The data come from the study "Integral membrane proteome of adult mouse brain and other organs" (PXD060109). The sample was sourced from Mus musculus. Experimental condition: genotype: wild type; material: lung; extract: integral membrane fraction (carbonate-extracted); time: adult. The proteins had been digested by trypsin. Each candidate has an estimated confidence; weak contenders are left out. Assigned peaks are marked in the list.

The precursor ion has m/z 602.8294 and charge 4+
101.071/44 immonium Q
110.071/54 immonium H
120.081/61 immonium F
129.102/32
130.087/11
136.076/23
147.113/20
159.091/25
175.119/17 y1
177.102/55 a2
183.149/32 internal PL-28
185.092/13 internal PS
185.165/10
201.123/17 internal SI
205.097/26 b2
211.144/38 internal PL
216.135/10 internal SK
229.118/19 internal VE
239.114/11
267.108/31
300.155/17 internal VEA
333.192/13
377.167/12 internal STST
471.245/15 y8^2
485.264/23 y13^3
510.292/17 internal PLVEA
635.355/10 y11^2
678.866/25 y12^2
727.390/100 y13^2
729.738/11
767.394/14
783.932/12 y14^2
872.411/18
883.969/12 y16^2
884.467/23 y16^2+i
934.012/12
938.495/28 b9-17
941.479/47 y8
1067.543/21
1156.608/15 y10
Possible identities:
* GFQPLVEALPSISKPH[Carbamidomethyl]STSTVR [0.35]
Precursor neutral mass: 2407.288 Da